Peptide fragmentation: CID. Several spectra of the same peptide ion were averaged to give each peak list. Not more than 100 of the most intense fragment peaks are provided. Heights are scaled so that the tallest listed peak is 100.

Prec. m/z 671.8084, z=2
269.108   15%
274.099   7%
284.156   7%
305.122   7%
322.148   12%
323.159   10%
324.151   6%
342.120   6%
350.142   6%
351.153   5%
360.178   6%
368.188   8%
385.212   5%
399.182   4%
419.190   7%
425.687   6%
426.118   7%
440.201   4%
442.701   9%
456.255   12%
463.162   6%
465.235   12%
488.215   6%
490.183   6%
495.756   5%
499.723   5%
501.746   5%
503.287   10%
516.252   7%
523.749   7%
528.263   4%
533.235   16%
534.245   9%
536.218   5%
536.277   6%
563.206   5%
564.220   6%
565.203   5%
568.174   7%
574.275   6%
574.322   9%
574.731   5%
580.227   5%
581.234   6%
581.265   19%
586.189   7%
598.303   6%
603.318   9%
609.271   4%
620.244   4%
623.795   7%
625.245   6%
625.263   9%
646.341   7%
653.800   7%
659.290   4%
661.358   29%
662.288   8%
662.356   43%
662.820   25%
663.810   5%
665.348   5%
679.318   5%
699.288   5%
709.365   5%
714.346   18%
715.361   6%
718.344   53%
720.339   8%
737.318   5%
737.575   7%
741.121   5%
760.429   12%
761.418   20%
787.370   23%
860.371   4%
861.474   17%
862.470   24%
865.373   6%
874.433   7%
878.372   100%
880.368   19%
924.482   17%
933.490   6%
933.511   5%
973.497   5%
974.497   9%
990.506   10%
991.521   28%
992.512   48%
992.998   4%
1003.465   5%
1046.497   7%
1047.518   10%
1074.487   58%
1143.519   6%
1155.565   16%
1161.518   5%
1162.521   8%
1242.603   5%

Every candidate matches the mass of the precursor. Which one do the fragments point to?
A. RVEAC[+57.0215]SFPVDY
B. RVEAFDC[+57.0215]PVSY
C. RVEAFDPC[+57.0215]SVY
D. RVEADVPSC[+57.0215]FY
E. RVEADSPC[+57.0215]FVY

B, sequence RVEAFDC[+57.0215]PVSY. Count of matched b and y ions: 7 for A, 12 for B, 9 for C, 4 for D and 4 for E.

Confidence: 99%
Interpreted peaks: 878.372 -> b7, 1074.487 -> b9, 718.344 -> b6, 581.265 -> b10++, 269.108 -> y2, 465.235 -> y4, 456.255 -> b4, 625.263 -> y5, 603.318 -> b5, 284.156 -> int(PVS), 1046.497 -> a9, 488.215 -> b8++, 1143.519 -> b10-H2O, 385.212 -> b3, 351.153 -> b6-NH3++, 1161.518 -> b10, 860.371 -> b7-H2O